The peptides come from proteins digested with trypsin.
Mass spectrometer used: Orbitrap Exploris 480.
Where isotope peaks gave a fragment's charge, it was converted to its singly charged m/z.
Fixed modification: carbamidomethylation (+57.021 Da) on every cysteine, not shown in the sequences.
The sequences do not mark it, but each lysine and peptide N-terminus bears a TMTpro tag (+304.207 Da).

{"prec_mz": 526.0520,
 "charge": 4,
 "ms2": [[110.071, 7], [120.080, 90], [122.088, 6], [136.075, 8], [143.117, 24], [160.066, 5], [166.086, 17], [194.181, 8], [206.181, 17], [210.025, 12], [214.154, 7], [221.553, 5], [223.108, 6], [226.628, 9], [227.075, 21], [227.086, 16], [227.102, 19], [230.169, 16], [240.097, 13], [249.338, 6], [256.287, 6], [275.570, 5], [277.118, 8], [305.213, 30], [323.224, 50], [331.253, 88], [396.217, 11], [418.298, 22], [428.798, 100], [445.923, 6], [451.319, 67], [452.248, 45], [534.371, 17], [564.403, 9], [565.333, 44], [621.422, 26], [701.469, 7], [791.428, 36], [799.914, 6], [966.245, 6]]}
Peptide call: M(ox)LPEFEQATLGLK
Chance of being right: 99%
PTMs: oxidation on M1
Elemental formula: C83[13C]14H159N17[15N]4O27S
Calculated monoisotopic mass: 2100.1786 Da
Error: +0.1 ppm
Intensity explained: 38%
Cleavages seen: 6 of 12
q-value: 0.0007
Precursor neutral mass: 2100.179 Da
Assignments:
y1	451.319
y2	564.403
y3	621.422
b1	452.248
b2	565.333
b4	791.428
immonium F	120.080
cleaved tag	305.213